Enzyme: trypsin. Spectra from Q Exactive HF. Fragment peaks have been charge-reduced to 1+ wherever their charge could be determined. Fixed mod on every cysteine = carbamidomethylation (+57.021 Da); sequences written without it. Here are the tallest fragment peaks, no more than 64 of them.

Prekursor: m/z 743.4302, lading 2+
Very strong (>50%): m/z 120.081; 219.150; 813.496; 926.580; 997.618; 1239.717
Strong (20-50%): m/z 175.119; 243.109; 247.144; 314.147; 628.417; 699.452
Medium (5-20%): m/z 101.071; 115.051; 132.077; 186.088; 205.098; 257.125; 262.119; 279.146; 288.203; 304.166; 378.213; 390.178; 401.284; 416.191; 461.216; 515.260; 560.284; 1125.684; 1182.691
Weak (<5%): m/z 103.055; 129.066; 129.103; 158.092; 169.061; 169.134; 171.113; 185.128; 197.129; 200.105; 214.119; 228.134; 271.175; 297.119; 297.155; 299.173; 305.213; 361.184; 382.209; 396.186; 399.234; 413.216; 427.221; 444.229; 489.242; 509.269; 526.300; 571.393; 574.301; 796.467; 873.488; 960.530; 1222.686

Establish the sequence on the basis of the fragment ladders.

Since the precursor at m/z 743.4302 has charge 2+, its neutral mass is 1484.846 Da.

The y ladder begins at 19.018 (water plus a proton) and is read from the C-terminus:
y1 175.119: +156.101 = R
y2 288.203: +113.084 = L/I
y3 401.284: +113.081 = L/I
y5 571.393: +170.109 = maybe A + V, or G + L/I; order not shown
y6 628.417: +57.024 = G
y7 699.452: +71.035 = A
y8 813.496: +114.044 = N
y9 926.580: +113.084 = L/I
y10 997.618: +71.038 = A
y11 1125.684: +128.066 = Q
y12 1182.691: +57.007 = G
y13 1239.717: +57.026 = G
End of the y ladder to MH+: 246.14 = maybe F + V; order not shown

The b ladder begins at 1.007 (a proton) and is read from the N-terminus:
b2 247.144: +246.137 = maybe F + V; order not shown
b3 304.166: +57.022 = G
b4 361.184: +57.018 = G
b5 489.242: +128.058 = Q
b6 560.284: +71.042 = A

That gives [246.137]GGQALNAG[170.109]LLR; these steps do not settle the rest. L stands for leucine or isoleucine, which have the same mass.

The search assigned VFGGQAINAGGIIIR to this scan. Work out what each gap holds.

246.137 = VF (calculated 246.137)
170.109 = GI (calculated 170.106)
Total: 1484.846 Da calculated, 1484.846 Da from the precursor.

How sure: 99%
Matched peaks: 120.08 imm(F), 813.50 y8, 219.15 a2, 1239.72 y13, 997.62 y10, 926.58 y9, 175.12 y1, 699.45 y7, 247.14 b2, 628.42 y6, 243.11 int(GGQ), 314.15 int(GGQA), 101.07 imm(Q), 390.18 int(FGGQ), 205.10 int(FG), 1182.69 y12, 186.09 int(GQ), 401.28 y3, 288.20 y2, 115.05 int(GG), 262.12 int(FGG), 1125.68 y11, 304.17 b3, 560.28 b6, 257.13 int(GQA), 299.17 int(AIN), 571.39 y5, 361.18 b4, 271.18 y2-NH3, 158.09 y1-NH3, 796.47 y8-NH3, 1222.69 y13-NH3, 171.11 int(GI), 228.13 int(IN), 185.13 int(AI), 129.07 int(AG), 489.24 b5, 200.11 int(QA)